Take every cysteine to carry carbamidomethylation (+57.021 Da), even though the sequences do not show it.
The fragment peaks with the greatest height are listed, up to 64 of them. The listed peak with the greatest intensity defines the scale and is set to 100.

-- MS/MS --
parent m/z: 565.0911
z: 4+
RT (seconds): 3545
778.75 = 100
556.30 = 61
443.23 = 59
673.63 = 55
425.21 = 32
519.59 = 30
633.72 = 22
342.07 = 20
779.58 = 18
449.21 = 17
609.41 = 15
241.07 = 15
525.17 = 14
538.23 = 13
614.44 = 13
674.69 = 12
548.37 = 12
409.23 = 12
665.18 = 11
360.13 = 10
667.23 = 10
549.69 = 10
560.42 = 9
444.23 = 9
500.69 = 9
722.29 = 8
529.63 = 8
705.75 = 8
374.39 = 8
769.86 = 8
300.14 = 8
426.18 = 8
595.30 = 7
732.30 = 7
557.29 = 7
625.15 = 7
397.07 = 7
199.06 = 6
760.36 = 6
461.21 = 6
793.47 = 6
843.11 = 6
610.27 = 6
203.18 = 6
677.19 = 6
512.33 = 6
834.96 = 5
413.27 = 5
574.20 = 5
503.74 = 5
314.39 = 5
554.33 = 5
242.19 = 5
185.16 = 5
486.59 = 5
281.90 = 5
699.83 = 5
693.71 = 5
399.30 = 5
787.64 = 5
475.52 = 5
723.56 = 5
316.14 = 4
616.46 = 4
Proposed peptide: [Acetyl]-TDTTIKPLPEILRPLVRPR
Est. probability: 0.99
Modifications: acetylation on the N-terminus; Elemental formula: C102H177N29O28; Precursor error: +1.6 ppm; Intensity explained: 52%; Source protein: Delta-aminolevulinic acid dehydratase (H641_05335, U1FCG5); Taxon: Cutibacterium granulosum; Order not shown by the fragments: P7-L8, I11-R19
Assignments:
- 241.07: b2-18
- 342.07: b3-18
- 360.13: b3
- 443.23: b4-18
- 444.23: b4-18 isotope
- 461.21: b4
- 519.59: y13^3+
- 556.30: b5-18 or y14-18^3+
- 560.42: y9^2+
- 574.20: b5
- 625.15: y10^2+
- 633.72: y16^3+
- 667.23: y17^3+
- 673.63: y11^2+
- 705.75: y18^3+
- 778.75: y13^2+

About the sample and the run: Organism: Cutibacterium granulosum DSM 20700. Proteins were cut into peptides with trypsin. The instrument was Orbitrap Fusion Lumos, and the fragmentation method was CID. Fragment tolerance: 0.5 m/z.